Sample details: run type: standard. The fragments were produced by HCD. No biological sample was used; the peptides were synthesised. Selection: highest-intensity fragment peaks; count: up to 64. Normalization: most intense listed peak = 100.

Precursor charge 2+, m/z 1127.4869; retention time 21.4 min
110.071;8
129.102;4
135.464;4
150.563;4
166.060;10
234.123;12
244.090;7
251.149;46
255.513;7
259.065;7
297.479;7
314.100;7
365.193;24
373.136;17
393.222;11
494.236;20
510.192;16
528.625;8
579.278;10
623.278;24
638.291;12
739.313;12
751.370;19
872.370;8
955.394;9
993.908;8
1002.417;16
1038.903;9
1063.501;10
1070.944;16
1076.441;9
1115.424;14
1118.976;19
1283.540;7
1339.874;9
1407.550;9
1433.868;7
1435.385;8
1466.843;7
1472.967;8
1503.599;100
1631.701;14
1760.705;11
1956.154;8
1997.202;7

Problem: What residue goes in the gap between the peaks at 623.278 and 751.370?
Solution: That is a gap of 128.092, so it matches lysine (K) (residue mass 128.095).

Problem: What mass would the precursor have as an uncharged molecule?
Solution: The calculation (m/z − 1.00728) × 2 returns 2252.959 Da.

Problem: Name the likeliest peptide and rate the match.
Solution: IHNEEKPYQC(+57.02)SEC(+57.02)GEAFR
Certainty: 0.99

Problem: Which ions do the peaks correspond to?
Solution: 393.222 -> y3 | 579.278 -> y5 | 739.313 -> y6 | 955.394 -> y8 | 1115.424 -> y9 | 1503.599 -> y12 | 1631.701 -> y13 | 1760.705 -> y14 | 1002.417 -> y16++ | 1070.944 -> y17++ | 251.149 -> b2 | 365.193 -> b3 | 494.236 -> b4 | 623.278 -> b5 | 751.370 -> b6 | 872.370 -> y14-NH3++ | 993.908 -> y16-NH3++ | 1118.976 -> parent-NH3++ | 244.090 -> NE internal | 373.136 -> NEE internal | 510.192 -> HNEE internal | 110.071 -> H immonium

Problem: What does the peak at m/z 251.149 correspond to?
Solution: The annotation at m/z 251.149 is b2, which stands for the first 2 residues (IH), charge 1+.

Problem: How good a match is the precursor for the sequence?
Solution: m/z (calc) = 1127.4862; error = +0.6 ppm.